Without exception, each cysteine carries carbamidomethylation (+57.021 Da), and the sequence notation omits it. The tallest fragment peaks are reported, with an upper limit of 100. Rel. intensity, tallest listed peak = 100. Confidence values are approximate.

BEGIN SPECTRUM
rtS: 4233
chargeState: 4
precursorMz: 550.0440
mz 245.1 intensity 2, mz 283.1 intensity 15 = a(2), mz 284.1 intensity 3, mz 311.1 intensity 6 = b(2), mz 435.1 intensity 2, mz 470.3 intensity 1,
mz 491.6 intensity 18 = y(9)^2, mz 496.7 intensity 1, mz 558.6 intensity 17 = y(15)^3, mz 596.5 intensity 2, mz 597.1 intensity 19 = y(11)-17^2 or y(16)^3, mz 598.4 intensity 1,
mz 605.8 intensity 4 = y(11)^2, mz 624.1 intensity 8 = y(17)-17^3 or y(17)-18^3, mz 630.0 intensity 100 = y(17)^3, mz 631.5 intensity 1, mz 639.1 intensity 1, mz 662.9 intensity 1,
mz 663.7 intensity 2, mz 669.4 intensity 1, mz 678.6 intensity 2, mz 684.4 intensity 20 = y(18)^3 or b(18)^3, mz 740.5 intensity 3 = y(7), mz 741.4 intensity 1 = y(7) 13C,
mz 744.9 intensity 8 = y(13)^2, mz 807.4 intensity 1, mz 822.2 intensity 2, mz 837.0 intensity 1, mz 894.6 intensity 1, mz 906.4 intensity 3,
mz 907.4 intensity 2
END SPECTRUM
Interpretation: FYVDGKYDLDIKAAKPKPE
Match confidence: 99%
Formula: C103H157N23O30 | Theoretical neutral mass: 2196.1467 Da | Precursor error: +0.1 ppm | Cleavages seen: 6 of 18 | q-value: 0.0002 | Protein: Enolase 1-1 (eno101, P40370) | Location: 252-270 | Protein's organism: Schizosaccharomyces pombe | Observed mass: 2196.147 Da | Residues whose order the peaks leave open: F1-Y2, V3-D4, G5-K6, Y7-D8, L9-D10, I11-K12, A13-E19

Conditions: The sample originates from Schizosaccharomyces pombe OY26. Sample conditions: strain: oy26; material: whole cell lysate; extract: in-gel digest with GluC. Digestion enzyme: Glu-C. Run on LTQ Orbitrap Elite, fragmented with CID. MS2 resolution: low (0.5 m/z tolerance).